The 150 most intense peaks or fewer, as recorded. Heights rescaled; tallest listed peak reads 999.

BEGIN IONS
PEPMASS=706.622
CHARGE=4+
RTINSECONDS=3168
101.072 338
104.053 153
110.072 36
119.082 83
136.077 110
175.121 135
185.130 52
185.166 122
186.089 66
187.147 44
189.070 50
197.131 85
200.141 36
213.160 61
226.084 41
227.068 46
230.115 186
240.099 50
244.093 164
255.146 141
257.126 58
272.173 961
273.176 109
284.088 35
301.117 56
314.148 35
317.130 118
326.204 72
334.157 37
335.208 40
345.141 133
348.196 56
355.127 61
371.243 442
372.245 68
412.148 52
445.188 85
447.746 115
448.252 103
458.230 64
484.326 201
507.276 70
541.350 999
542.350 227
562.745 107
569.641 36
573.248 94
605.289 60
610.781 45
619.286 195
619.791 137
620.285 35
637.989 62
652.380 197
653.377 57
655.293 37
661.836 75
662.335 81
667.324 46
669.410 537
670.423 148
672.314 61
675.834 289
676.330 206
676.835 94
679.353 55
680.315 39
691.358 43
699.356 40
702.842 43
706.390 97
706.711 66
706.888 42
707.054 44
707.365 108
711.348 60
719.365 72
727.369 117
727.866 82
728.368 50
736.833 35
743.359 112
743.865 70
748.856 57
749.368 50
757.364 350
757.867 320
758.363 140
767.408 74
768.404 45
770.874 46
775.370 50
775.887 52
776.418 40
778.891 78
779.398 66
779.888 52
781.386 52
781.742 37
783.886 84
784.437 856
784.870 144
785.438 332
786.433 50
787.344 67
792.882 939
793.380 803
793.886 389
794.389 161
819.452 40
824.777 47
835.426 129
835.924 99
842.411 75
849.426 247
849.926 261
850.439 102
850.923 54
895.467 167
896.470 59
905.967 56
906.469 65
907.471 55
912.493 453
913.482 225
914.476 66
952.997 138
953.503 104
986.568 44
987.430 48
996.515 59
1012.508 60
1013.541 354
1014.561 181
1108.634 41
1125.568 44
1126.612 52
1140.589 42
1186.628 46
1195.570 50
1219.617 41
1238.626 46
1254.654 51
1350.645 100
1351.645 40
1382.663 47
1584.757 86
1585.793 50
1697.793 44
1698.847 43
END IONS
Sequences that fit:
* MGQQQVDAEHLLYALLTQDQGLVPR | 99%
Formula: C123H199N35O39S
Bonds covered: 22 of 24
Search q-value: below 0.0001
Source protein: Chaperone protein ClpB (clpB, A0A4P6HKD8)
Order taken from the database: M1-G2, A8-E9
Annotated peaks:
m/z 541.350: y5
m/z 272.173: y2
m/z 792.882: b14++
m/z 784.437: y7
m/z 793.380: b14++ isotope
m/z 669.410: y6
m/z 912.493: y8
m/z 371.243: y3
m/z 793.886: b14++ 2nd isotope
m/z 1013.541: y9
m/z 757.364: b13++
m/z 101.072: imm(Q)
m/z 785.438: y7 isotope
m/z 757.867: b13++ isotope
m/z 675.834: b12++
m/z 849.926: b15++ isotope
m/z 849.426: b15++
m/z 542.350: y5 isotope
m/z 676.330: b12++ isotope
m/z 484.326: y4
m/z 652.380: y6-NH3
m/z 619.286: b11++
m/z 230.115: internal TQ
m/z 895.467: y8-NH3
m/z 244.093: internal QD
m/z 794.389: b14++ 3rd isotope
m/z 104.053: imm(M)
m/z 255.146: y2-NH3
m/z 758.363: b13++ 2nd isotope
m/z 619.791: b11++ isotope
m/z 175.121: y1
m/z 345.141: internal TQD
m/z 185.166: internal LV-CO
m/z 317.130: b3
m/z 447.746: y8-H2O++
m/z 136.077: imm(Y)
m/z 273.176: y2 isotope
m/z 562.745: b10++
m/z 448.252: y8-H2O++ isotope
m/z 1350.645: b12
m/z 676.835: b12++ 2nd isotope
m/z 573.248: b5
m/z 1584.757: b14
m/z 445.188: b4
m/z 197.131: internal VP
m/z 783.886: b14-H2O++
m/z 767.408: y7-NH3
m/z 507.276: y9++
m/z 372.245: y3 isotope
m/z 787.344: b7
m/z 186.089: internal GQ
m/z 906.469: b16++ isotope
m/z 458.230: internal LTQD
m/z 672.314: b6
m/z 213.160: internal LV
m/z 896.470: y8-NH3 isotope
m/z 996.515: y9-NH3
m/z 257.126: internal QQ
m/z 748.856: b13-NH3++
m/z 653.377: y6-NH3 isotope
m/z 348.196: internal LYA
m/z 905.967: b16++
m/z 301.117: internal DQG
m/z 185.130: internal AL
m/z 189.070: b2
m/z 987.430: b9
m/z 667.324: b12-NH3++
m/z 610.781: b11-NH3++
m/z 1351.645: b12 isotope
m/z 335.208: y6++
m/z 655.293: b6-NH3
m/z 110.072: imm(H)
m/z 314.148: internal GQQ

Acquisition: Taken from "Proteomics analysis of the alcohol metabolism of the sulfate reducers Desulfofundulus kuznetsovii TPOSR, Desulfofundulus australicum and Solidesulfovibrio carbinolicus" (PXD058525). The peptides result from digestion with trypsin. MS/MS on Orbitrap Exploris 480, fragmentation by HCD.